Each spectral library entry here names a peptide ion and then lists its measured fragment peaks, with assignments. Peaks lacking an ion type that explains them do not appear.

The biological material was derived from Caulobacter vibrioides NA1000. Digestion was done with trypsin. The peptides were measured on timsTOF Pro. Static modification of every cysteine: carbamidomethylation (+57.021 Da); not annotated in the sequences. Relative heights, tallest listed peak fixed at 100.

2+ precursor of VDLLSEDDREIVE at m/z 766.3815
328.187	28	b3+
441.270	23	b4+
489.247	10	y4+
586.773	16	b10++
645.350	17	y5+
875.414	54	y7+
1004.457	10	y8+
1091.486	100	y9+
1172.529	9	b10+
1204.566	16	y10+
1285.615	12	b11+
Reliability: near certain, 99%

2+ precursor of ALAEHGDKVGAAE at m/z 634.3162
219.100	1	y2+
347.160	1	y4+
442.216	3	y9++
542.257	4	y11++
551.775	1	b12-H2O++
560.789	3	b12++
579.294	1	b6+
666.318	2	a7+
689.346	1	y7+
694.317	2	b7+
746.363	6	y8+
822.406	1	b8+
865.422	2	y9-H2O+
866.425	2	y9-H2O+ M+1
883.426	11	y9+
1012.473	1	y10+
1196.599	3	y12+
1267.625	100	precursor+
Reliability: near certain, 99%

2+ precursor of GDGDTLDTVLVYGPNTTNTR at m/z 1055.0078
491.257	22	y4+
541.232	10	b6-H2O+
592.300	9	y5+
674.269	12	b7+
706.352	13	y6+
757.290	9	b8-H2O+
803.401	60	y7+
842.398	17	y8-H2O+
856.369	15	b9-H2O+
860.418	80	y8+
874.378	51	b9+
969.452	20	b10-H2O+
987.465	37	b10+
1023.492	100	y9+
1068.509	10	b11-H2O+
1086.538	34	b11+
1122.558	53	y10+
1235.634	51	y11+
1249.572	28	b12+
1334.711	12	y12+
Reliability: near certain, 98%

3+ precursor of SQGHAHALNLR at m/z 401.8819
288.202	17	y2+
362.216	11	y6++
436.233	7	internal HALN
466.274	8	y8++
494.777	33	y9++
515.261	9	b10++
515.327	48	y4+
569.331	14	y5-NH3+
586.364	95	y5+
689.323	32	b7+
723.425	100	y6+
794.465	67	y7+
Reliability: near certain, 99%